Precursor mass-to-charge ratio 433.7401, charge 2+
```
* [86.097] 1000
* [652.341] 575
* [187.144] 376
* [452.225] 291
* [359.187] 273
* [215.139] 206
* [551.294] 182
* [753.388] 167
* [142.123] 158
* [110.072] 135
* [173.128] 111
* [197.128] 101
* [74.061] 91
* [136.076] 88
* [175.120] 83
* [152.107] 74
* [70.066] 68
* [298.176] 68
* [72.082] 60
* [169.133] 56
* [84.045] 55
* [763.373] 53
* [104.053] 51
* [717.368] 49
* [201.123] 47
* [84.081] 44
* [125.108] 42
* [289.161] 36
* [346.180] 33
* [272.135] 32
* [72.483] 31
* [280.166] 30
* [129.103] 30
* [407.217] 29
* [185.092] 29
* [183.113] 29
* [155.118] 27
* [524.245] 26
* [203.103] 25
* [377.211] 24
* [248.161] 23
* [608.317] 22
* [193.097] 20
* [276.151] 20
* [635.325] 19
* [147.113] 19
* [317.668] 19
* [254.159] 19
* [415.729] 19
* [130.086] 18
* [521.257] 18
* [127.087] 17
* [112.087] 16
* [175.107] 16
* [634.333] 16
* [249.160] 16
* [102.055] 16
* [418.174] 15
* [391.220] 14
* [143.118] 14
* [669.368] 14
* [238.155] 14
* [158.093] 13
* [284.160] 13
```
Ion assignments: 175.120 [y1 +R]; 289.161 [y2 +N]; 452.225 [y3 +Y]; 551.294 [y4 +V]; 276.151 [y4^2]; 652.341 [y5 +T]; 753.388 [y6 +T]; 215.139 [b2 +LT]; 158.093 [y1-17]; 272.135 [y2-17]; 634.333 [y5-18]; 317.668 [y5-18^2]; 197.128 [b2-18]; 298.176 [b3-18]; 187.144 [a2]; 173.128 [int. TV-28]; 175.107 [int. TT-28]; 183.113 [int. TV-18]; 185.092 [int. TT-18]; 201.123 [int. TV]; 203.103 [int. TT]; 72.082 [imm. V]; 74.061 [imm. T]; 86.097 [imm. L/I]; 112.087 [imm. R-17]; 136.076 [imm. Y]
First choice: LTTVYNR (prob. 99%)
Mods: none | Molecular formula: C38H63N11O12 | Calculated mass: 865.4658 Da | Precursor mass error: -0.1 ppm | Intensity explained: 70% | Bond coverage: 6 of 6 | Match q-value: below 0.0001 | Protein: ATP synthase gamma chain (atpG, A1B8N9) | Organism: Paracoccus denitrificans | Measured neutral mass: 865.466 Da

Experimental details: The sample analysed here came from Paracoccus denitrificans SD1. The sample: material: cells. The peptides come from proteins digested with trypsin. Peptides were fragmented with HCD and the spectra were recorded on Orbitrap Exploris 480.